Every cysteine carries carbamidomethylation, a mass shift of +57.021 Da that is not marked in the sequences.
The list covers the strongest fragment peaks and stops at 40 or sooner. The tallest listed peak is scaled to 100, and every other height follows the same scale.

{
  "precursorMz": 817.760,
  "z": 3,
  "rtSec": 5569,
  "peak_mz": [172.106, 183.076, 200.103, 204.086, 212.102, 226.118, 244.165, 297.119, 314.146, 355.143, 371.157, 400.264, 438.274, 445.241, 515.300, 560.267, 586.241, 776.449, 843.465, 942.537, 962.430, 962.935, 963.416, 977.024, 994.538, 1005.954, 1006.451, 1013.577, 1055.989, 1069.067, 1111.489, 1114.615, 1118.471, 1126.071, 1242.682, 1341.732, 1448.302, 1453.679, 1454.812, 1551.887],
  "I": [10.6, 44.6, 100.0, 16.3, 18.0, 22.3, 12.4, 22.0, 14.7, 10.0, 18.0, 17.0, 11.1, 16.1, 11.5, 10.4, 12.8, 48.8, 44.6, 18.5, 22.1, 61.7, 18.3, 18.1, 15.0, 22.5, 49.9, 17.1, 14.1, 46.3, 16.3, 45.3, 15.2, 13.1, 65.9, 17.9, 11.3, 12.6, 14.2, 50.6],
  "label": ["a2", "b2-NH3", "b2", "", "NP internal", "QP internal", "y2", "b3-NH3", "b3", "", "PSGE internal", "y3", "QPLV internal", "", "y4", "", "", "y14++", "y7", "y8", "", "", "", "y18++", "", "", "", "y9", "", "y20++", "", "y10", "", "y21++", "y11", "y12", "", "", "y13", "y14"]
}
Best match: AQNPSGESQPLVQTAVTNIDRPK as its M+1 isotope (prob. 0.90)
Modifications: none | Molecular formula: C103H172N32O37 | Theoretical neutral mass: 2449.2561 Da | Explained intensity: 68% | Cleavages seen: 14 of 22 | Protein match: Fibronectin (FN1, P02751) | Species: Homo sapiens | Order not shown by the fragments: A1-Q2, P4-S5, G6-Q9, T17-I19, P22-K23

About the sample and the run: Organism of origin: Homo sapiens. The sample: material: saphenous vein tissue; clinical group: normal saphenous vein; extract: 4 M guanidine hydrochloride extract. Fragmentation was carried out by HCD.